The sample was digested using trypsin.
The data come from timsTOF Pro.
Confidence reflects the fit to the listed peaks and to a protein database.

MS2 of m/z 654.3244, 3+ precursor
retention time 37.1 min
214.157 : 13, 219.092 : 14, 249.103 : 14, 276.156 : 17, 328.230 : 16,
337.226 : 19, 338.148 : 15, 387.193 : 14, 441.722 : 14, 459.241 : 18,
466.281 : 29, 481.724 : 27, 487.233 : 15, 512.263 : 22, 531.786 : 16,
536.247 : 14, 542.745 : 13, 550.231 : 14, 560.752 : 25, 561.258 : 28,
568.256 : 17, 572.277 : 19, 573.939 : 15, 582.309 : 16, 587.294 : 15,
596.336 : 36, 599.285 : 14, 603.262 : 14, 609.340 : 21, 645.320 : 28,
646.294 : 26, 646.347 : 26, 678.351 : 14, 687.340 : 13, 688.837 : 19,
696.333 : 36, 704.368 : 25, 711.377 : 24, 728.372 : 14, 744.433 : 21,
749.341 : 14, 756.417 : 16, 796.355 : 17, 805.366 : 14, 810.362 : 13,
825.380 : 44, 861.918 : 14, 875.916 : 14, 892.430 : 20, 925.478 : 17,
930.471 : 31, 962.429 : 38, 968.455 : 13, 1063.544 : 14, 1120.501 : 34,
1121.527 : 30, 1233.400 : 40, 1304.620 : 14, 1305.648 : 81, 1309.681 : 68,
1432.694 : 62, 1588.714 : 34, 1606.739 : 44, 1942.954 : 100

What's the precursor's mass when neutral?
A neutral mass of 1959.951 Da follows from (m/z − 1.00728) × 3.

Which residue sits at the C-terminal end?
Arginine, written R.

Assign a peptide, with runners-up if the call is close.
QLLC[Propionamide]GAAIGTHEDDKYR
Conf.: 99%
Lower-ranked matches: none in contention

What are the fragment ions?
1432.694 = y13 | 825.380 = y6 | 1606.739 = y14 | 962.429 = y7 | 696.333 = y5 | 1588.714 = y14-H2O | 1120.501 = y9 | 466.281 = y3 | 561.258 = y9²⁺ M+1 | 481.724 = y7²⁺ | 560.752 = y9²⁺ | 512.263 = b4-NH3 | 337.226 = b3-H2O | 728.372 = b7 | 1304.620 = y11 | 536.247 = y14³⁺ | 214.157 = a2